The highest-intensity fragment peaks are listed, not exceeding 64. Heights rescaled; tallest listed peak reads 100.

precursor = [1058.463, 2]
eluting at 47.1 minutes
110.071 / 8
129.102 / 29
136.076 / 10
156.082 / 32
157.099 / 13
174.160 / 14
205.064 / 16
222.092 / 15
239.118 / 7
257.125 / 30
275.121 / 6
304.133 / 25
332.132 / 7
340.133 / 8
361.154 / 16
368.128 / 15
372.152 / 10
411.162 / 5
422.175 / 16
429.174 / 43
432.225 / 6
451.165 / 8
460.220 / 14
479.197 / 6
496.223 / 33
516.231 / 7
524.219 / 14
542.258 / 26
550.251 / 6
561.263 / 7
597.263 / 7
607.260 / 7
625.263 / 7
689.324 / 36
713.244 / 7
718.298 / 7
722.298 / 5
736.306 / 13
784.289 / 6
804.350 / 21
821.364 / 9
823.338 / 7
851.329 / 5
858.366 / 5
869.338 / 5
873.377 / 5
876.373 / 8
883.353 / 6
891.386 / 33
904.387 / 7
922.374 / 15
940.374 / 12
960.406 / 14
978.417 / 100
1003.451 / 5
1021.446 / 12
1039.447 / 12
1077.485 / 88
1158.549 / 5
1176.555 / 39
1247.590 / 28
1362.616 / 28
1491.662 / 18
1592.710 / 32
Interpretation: GVM(ox)GYTEDAVVSSDFLGDTH (prob. 99%)
PTMs: oxidation on M3; Elemental formula: C90H134N22O35S; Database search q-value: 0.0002; Precursor neutral mass: 2114.911 Da; Termini: one end was not made by the enzyme
Assignments: y2 +TH (257.125); y3 +D (372.152); y4 +G (429.174); y5 +L (542.258); y6 +F (689.324); y7 +D (804.350); y8 +S (891.386); y9 +S (978.417); y10 +V (1077.485); y11 +V (1176.555); y12 +A (1247.590); y13 +D (1362.616); y14 +E (1491.662); y15 +T (1592.710); b2 +GV (157.099); b3 +M(ox) (304.133); b4 +G (361.154); b5 +Y (524.219); b6 +T (625.263); b8 +ED (869.338); b9 +A (940.374); b10 +V (1039.447); y4-H2O (411.162); y8-H2O (873.377); y9-H2O (960.406); y11-H2O (1158.549); b5-CH4SO (460.220); b6-CH4SO (561.263); b6-H2O (607.260); b8-H2O (851.329); b9-CH4SO (876.373); a2 (129.102); a5 (496.223); internal M(ox)G (205.064); internal M(ox)GY (368.128); Imm-H (110.071); Imm-Y (136.076)

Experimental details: Proteins were subjected to digestion with trypsin.